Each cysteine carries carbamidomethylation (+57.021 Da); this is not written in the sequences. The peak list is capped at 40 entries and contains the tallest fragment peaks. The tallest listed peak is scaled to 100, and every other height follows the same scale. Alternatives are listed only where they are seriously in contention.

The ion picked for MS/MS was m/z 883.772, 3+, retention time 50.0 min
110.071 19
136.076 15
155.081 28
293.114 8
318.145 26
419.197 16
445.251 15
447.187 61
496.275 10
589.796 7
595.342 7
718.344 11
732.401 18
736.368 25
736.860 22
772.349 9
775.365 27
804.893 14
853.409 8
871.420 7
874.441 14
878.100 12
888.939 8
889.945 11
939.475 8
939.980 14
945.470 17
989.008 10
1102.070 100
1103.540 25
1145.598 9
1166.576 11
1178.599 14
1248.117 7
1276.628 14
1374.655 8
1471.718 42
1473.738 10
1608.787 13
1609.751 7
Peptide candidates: {"PGYEPEVVAVHPGGDTVAVGGTDGNVR": 0.99}
PTMs: none
Chemical formula: C114H177N33O40
Intensity explained: 85%
Bond coverage: 16 of 26
From protein: WD repeat-containing protein 1 (Wdr1, O88342)
Organism: Mus musculus
Peptide ends: one end was not made by the enzyme
Order not fixed by the main ion series: P5-E6, A9-V10, G13-D15, T16-V17, G21-D23, G24-R27
Matched peaks:
110.07 → immonium H
136.08 → immonium Y
155.08 → b(2)
293.11 → int(YE)
318.15 → b(3)
445.25 → y(4)
447.19 → b(4)
496.28 → int(PEVVA)
589.80 → b(11)^2
595.34 → int(PEVVAV)
718.34 → y(7)
736.37 → y(16)^2
772.35 → b(7)
775.37 → y(8)
804.89 → y(17)^2
853.41 → b(8)-H2O
871.42 → b(8)
874.44 → y(9)
878.10 → precursor-NH3^3
889.95 → y(19)^2
939.48 → y(20)^2
939.98 → y(20)^2 M+1
945.47 → y(10)
989.01 → y(21)^2
1102.07 → y(23)^2
1145.60 → y(12)
1166.58 → y(24)^2
1178.60 → b(11)
1248.12 → y(25)^2
1276.63 → y(26)^2
1374.66 → y(15)
1471.72 → y(16)
1608.79 → y(17)

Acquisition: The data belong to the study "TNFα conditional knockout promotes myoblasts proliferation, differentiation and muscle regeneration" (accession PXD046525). The sample is from Mus musculus. Proteolysis: trypsin. Instrument and fragmentation method: Orbitrap Exploris 480, HCD.